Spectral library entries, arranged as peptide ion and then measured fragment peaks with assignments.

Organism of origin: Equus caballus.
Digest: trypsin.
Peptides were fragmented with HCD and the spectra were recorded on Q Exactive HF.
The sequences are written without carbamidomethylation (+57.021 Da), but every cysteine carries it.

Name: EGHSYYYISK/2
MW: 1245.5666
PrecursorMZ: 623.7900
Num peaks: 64
130.086 20 y1-NH3
136.076 24 immonium Y
147.113 38 y1
155.081 41
212.103 11
216.134 15 y2-H2O
234.145 59 y2
238.118 19
256.129 46
278.125 6
281.161 12
283.140 13
299.172 11
306.120 13 b3-H2O
309.155 24
310.177 25
324.130 18 b3
327.169 21
347.229 12 y3
393.151 10 b4-H2O
411.162 7 b4
414.167 10 int. SYY
419.172 10
459.707 10
460.211 22
510.181 10
510.293 8 y4
521.753 8 y8-H2O^2
530.758 20 y8^2
537.249 9
556.213 12 b5-H2O
559.271 6 y9^2
574.224 8 b5
577.230 6 int. SYYY
605.780 8
609.245 19
611.242 6
614.285 16
614.785 33 parent-H2O^2
673.362 8 y5
706.336 9
707.337 16
719.278 21 b6-H2O
737.288 21 b6
772.309 6
773.310 10
822.362 6
836.403 10
837.324 10
838.340 6
839.352 7
872.357 7 a7
882.341 17 b7-H2O
900.354 27 b7
901.368 11
918.412 37
919.416 100
923.450 30 y7
936.405 9
989.449 6
990.453 23
1013.437 6 b8
1091.502 15
1148.521 34
Reliability: very strong

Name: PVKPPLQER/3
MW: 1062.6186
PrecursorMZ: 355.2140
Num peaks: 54
114.091 5
120.081 11
129.103 29
136.076 14
147.112 8
159.113 100
159.129 2
169.134 16 a2
175.118 11 y1
187.108 17
197.127 4 b2
200.041 3
203.101 3
207.113 8
211.641 3 b4^2
228.156 22
228.187 8
231.097 11
235.120 18
235.618 5
246.170 9
247.107 5
249.182 3
267.001 4
285.010 46
286.009 8
294.181 38
302.712 9
304.162 6 y2
312.473 3
321.682 6 y5^2
323.219 3
333.149 7
337.643 5
346.154 5
346.684 5
361.199 4 y6-H2O^2
370.208 40 y6^2
373.080 6
378.160 6
405.213 4
415.196 4 y3-NH3
415.725 9
423.221 4
432.219 26 y3
434.256 10 y7^2
524.272 65
534.256 4
545.301 9 y4
562.316 5
620.031 3
623.339 4
642.356 13 y5
739.407 27 y6
Reliability: very strong